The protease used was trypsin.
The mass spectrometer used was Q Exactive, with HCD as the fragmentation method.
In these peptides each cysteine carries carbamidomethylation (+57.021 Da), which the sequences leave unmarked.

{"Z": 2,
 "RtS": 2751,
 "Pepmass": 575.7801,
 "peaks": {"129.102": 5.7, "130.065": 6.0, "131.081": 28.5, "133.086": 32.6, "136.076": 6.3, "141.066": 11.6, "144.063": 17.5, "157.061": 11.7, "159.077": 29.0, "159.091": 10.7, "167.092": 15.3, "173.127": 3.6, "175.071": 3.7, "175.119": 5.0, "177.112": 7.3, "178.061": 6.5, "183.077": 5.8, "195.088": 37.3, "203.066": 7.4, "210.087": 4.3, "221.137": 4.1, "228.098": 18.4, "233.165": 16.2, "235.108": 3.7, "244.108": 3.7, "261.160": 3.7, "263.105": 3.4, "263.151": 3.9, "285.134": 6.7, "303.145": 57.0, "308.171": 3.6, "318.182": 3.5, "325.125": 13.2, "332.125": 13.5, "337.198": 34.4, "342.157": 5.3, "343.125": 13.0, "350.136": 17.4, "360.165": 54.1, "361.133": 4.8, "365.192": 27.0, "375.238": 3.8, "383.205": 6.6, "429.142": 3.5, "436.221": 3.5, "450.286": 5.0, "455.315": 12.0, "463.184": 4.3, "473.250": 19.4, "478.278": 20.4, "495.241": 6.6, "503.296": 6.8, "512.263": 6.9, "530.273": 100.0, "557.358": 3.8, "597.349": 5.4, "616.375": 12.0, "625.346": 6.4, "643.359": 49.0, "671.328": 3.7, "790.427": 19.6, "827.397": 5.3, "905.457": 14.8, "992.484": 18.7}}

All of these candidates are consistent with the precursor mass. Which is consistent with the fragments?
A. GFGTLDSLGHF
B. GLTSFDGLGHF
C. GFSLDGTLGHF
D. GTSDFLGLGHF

GTSDFLGLGHF (D). Matched b and y ion counts: 3 for A, 4 for B, 3 for C and 10 for D.

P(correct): 0.99
Fragment matches:
303.145: y2+ +HF
360.165: y3+ +G
473.250: y4+ +L
530.273: y5+ +G
643.359: y6+ +L
790.427: y7+ +F
905.457: y8+ +D
992.484: y9+ +S
159.077: b2+ +GT
361.133: b4+ +SD
285.134: y2-H2O+
342.157: y3-H2O+
141.066: b2-H2O+
228.098: b3-H2O+
343.125: b4-H2O+
131.081: a2+
167.092: GH-CO internal
175.071: SD-CO internal
195.088: GH internal
203.066: SD internal
233.165: FL-CO internal
261.160: FL internal
308.171: LGH internal
318.182: FLG internal
332.125: SDF-H2O internal
350.136: SDF internal
365.192: GLGH internal